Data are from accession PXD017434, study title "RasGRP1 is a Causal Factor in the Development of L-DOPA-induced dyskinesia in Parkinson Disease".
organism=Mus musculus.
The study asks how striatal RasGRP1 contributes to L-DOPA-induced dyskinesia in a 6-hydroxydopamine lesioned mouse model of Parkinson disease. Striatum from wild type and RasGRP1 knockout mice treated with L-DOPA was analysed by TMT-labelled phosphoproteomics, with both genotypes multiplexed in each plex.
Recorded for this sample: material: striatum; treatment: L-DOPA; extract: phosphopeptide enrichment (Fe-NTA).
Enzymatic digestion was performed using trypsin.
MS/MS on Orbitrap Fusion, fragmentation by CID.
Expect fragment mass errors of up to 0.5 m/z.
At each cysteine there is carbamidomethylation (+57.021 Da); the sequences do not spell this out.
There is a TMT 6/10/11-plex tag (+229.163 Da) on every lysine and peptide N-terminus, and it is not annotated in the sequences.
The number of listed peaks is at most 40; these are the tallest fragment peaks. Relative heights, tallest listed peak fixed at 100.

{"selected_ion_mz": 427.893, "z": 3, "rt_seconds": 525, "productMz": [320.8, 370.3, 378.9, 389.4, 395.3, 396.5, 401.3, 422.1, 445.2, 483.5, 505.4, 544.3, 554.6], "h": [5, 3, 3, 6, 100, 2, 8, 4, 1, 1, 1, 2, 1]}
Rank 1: RANS[Phospho]VQAAR, more likely than not, 80%
Measured neutral mass: 1280.657 Da
Peak annotations: 320.8 = b4-H3PO4++, 370.3 = b5-H3PO4++, 395.3 = precursor-H3PO4+++, 422.1 = precursor-H2O+++, 544.3 = y5